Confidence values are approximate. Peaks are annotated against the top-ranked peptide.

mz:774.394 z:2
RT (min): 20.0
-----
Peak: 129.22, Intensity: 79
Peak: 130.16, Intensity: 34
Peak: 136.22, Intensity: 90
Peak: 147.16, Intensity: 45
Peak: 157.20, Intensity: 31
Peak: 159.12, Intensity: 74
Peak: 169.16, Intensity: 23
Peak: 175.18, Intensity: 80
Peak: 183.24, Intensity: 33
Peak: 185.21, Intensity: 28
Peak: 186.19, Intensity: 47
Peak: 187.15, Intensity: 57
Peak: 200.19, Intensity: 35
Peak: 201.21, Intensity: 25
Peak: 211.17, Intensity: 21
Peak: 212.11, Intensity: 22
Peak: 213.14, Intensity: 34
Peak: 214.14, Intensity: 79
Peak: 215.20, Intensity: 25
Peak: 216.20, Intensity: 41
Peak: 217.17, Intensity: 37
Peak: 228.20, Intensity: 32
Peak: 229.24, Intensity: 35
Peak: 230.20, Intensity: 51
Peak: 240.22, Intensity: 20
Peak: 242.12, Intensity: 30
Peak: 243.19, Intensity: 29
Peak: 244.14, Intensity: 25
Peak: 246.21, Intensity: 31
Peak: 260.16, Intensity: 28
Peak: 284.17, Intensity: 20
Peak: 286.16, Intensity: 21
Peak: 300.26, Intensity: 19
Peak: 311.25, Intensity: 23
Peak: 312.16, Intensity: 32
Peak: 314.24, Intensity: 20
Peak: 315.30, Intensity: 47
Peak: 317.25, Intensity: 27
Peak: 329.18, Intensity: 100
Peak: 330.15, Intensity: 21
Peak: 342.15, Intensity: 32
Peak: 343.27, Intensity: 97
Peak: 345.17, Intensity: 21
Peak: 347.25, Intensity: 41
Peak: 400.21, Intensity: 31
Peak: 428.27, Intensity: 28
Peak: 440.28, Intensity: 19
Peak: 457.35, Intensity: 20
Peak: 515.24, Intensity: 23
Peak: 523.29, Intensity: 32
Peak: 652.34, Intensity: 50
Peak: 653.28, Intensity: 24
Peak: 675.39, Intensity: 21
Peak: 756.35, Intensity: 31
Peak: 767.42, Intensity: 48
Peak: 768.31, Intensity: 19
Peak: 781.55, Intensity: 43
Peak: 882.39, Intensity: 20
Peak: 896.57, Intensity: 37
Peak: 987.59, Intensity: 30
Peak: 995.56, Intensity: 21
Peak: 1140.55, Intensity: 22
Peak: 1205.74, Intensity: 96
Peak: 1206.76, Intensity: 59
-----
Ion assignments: 175.18 -> y1 +R; 246.21 -> y2 +A; 523.29 -> y4 +NY; 652.34 -> y5 +E; 767.42 -> y6 +D; 882.39 -> y7 +D; 995.56 -> y8 +L; 1205.74 -> y10 +PL; 187.15 -> b2 +SV; 343.27 -> b3 +R; 440.28 -> b4 +P; 781.55 -> b7 +LLD; 896.57 -> b8 +D; 157.20 -> y1-H2O; 228.20 -> y2-H2O; 169.16 -> b2-H2O; 159.12 -> a2; 315.30 -> a3; 136.22 -> Imm-Y; 653.28 -> y5+i; 768.31 -> y6+i; 1206.76 -> y10+i
Possible peptides:
  SVRPLLDDENYAR, secure
PTMs: none
Formula: C66H106N20O23
Theoretical neutral mass: 1546.7740 Da
Matched intensity: 43%
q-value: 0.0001
Source protein: carnitine O-palmitoyltransferase (LOC550695, A0A7M7KYL4)
Taxon: Apis mellifera

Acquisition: Origin (species): Apis mellifera. The sample: material: hemocytes; extract: cell-surface tryptic shaving peptides. Protein digestion was performed with trypsin. Run on Orbitrap Exploris 240, fragmented with HCD. Fragment tolerance: 0.5 m/z.